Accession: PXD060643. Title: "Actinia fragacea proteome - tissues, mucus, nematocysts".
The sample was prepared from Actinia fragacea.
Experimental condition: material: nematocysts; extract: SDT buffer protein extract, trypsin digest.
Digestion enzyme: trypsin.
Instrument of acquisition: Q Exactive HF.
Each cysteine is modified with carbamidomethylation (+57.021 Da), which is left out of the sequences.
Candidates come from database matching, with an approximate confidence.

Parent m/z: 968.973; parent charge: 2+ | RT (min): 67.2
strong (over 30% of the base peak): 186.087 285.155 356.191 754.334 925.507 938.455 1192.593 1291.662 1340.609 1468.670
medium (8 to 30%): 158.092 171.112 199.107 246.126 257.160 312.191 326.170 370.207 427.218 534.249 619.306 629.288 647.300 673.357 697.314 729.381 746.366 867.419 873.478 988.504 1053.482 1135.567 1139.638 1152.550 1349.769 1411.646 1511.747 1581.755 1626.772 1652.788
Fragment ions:
- 534.25: y5
- 697.31: y6 +Y
- 754.33: y7 +G
- 867.42: y8 +L
- 938.46: y9 +A
- 1053.48: y10 +D
- 1152.55: y11 +V
- 1340.61: y13 +GM
- 1411.65: y14 +A
- 1468.67: y15 +G
- 1581.76: y16 +L
- 1652.79: y17 +A
- 186.09: b2 +NA
- 285.16: b3 +V
- 356.19: b4 +A
- 158.09: a2
- 257.16: a3
- 171.11: internal-AV
Likeliest peptide: NAVALGAGMVDALGYGDNTK (firm)
Modified residues: none | Share of listed intensity explained: 48% | Bonds covered: 13 of 19